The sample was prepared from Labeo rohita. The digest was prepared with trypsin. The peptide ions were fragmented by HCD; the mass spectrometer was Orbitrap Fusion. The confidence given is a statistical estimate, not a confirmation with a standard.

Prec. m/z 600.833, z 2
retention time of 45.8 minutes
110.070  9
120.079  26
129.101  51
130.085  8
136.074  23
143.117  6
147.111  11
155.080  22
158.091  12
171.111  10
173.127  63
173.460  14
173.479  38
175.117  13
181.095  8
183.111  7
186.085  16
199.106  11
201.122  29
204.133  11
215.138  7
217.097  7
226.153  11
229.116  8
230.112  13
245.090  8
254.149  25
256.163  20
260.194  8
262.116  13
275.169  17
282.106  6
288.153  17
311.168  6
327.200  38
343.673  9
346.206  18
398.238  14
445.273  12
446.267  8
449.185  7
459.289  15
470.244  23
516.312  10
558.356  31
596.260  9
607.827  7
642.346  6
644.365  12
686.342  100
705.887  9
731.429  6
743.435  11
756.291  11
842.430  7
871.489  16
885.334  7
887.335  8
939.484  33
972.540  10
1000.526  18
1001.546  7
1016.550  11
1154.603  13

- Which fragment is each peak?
  y1-H2O at 129.101 | y1-NH3 at 130.085 | y1 at 147.111 | a2 at 173.127 | b2-H2O at 183.111 | b2 at 201.122 | y2 at 260.194 | y4 at 445.273 | y5 at 516.312 | y6 at 644.365 | y7 at 743.435 | y9 at 871.489 | y10 at 1000.526

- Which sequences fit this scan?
  1. SLEGAVQAGQIK (99%)

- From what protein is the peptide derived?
  Plectin (ROHU_003979, A0A498NRH8), residues 321 to 332.

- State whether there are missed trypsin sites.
  Missed cleavages: none.

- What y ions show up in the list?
  y1, y2, y4, y5, y6, y7, y9 and y10.